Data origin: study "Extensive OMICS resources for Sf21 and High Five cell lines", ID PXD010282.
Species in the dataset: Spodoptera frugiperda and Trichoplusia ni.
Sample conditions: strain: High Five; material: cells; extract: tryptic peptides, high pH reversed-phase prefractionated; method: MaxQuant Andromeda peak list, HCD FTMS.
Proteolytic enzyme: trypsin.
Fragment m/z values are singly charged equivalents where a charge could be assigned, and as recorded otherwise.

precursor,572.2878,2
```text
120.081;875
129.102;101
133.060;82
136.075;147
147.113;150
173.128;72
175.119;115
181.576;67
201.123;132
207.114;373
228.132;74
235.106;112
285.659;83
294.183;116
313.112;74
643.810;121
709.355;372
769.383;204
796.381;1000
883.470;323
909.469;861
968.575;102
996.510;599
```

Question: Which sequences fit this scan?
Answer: FSLSSAQEFK (0.99)

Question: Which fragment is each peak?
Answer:
ion	m/z
y7	796.381
imm(F)	120.081
y8	909.469
y9	996.510
a2	207.114
y6	709.355
y1	147.113
SL internal	201.123
y2	294.183
b2	235.106
y1-H2O	129.102
SL-CO internal	173.128

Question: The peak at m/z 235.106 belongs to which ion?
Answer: m/z 235.106: b2, the first 2 residues (FS), charge 1+.

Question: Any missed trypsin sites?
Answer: The peptide contains none.

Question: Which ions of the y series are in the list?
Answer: y1, y2, y6, y7, y8 and y9.

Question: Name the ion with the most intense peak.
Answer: The ion observed at m/z 796.381 is y7. It represents the last 7 residues (SSAQEFK), charge 1+.